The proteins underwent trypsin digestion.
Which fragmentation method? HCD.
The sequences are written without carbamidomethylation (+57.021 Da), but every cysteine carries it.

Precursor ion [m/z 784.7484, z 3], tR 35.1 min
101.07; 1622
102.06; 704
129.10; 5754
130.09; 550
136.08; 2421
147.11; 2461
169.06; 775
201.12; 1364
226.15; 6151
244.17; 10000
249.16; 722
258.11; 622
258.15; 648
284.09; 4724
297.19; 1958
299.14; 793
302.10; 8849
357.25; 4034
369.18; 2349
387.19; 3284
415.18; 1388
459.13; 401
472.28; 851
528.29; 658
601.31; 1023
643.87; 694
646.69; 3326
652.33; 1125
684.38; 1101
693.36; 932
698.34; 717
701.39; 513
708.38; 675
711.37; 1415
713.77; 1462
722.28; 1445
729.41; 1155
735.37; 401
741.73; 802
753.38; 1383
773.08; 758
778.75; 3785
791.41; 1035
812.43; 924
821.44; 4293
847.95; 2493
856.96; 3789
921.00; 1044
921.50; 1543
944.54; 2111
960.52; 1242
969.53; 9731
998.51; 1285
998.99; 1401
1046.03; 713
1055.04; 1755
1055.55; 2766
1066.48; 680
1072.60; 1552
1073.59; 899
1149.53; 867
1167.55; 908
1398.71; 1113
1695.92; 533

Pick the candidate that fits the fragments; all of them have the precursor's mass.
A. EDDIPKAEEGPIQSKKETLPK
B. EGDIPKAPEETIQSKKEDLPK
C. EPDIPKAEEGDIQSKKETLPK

Pick B, EGDIPKAPEETIQSKKEDLPK. The number of matched b and y ions is 6 for A, 21 for B and 6 for C.

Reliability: confident
Explained peaks: 244.17 (y_2), 969.53 (y_17++), 302.10 (b_3), 226.15 (y_2-H2O), 129.10 (y_1-H2O), 284.09 (b_3-H2O), 821.44 (y_14++), 357.25 (y_3), 856.96 (y_15++), 778.75 (p-H2O+++), 387.19 (a_4), 847.95 (y_15-H2O++), 147.11 (y_1), 944.54 (y_8), 297.19 (PKA internal), 1055.04 (b_19++), 101.07 (Imm-Q), 1072.60 (y_9), 921.50 (y_16++ isotope), 711.37 (b_7), 415.18 (b_4), 998.51 (b_18++), 960.52 (y_17-H2O++), 729.41 (y_6), 652.33 (PKAPEE internal), 684.38 (y_18+++), 921.00 (y_16++), 601.31 (y_5), 693.36 (b_7-H2O), 812.43 (b_15++), 1167.55 (b_11), 1149.53 (b_11-H2O), 472.28 (y_4), 741.73 (y_20+++), 169.06 (b_2-H2O), 1046.03 (b_19-H2O++), 102.06 (a_1), 643.87 (y_11++), 708.38 (y_12++), 528.29 (y_9-NH3++), 258.15 (KE internal), 130.09 (y_1-NH3)